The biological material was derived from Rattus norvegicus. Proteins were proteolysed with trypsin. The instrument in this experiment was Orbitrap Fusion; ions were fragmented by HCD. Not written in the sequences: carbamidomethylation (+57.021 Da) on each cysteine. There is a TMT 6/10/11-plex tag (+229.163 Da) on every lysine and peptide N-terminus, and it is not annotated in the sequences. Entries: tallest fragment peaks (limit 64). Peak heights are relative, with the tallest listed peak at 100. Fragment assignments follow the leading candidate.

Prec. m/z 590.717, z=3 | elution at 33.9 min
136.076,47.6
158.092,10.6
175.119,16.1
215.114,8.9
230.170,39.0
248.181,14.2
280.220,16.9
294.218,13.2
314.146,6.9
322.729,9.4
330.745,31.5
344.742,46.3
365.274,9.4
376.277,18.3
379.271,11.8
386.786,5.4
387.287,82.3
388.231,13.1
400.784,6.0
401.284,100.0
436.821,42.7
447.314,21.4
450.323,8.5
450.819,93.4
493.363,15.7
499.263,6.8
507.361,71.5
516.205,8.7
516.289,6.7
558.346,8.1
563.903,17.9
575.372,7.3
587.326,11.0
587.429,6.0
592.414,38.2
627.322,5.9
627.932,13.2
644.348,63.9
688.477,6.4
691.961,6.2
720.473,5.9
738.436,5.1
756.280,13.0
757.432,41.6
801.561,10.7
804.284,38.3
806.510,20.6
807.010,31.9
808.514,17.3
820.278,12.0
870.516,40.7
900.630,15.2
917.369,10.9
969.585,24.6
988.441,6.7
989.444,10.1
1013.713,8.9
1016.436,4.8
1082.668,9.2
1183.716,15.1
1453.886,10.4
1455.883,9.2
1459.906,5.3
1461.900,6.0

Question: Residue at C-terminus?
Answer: Residue: arginine (R).

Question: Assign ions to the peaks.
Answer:
y1 +R: 175.119
y4 +GVG: 388.231
y5 +Q: 516.289
y6 +A: 587.326
y7 +G: 644.348
y8 +I: 757.432
y9 +L: 870.516
y10 +V: 969.585
y11 +L: 1082.668
y12 +T: 1183.716
b1 +K: 587.429
b1^2: 294.218
b2 +T: 688.477
b2^2: 344.742
b3 +L: 801.561
b3^2: 401.284
b4 +V: 900.630
b4^2: 450.819
b5 +L: 1013.713
b5^2: 507.361
b6^2 +I: 563.903
b7^2 +G: 592.414
b8^2 +A: 627.932
b9^2 +Q: 691.961
b10^2 +G: 720.473
y1-NH3: 158.092
y2-NH3: 215.114
y5-NH3: 499.263
y7-NH3: 627.322
internal-GAQG: 314.146
whole tag: 230.170

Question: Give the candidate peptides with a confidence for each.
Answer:
* KTLVLIGAQGVGR (firm, 99%)

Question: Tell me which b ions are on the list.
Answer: b1, b2, b3, b4, b5, b6, b7, b8, b9 and b10.

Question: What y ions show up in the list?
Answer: y1, y4, y5, y6, y7, y8, y9, y10, y11 and y12.

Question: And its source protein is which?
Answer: MAGUK p55 subfamily member 2 (Mpp2, D3ZAA9), residues 351 to 363; number of other genes with the same peptide: 1.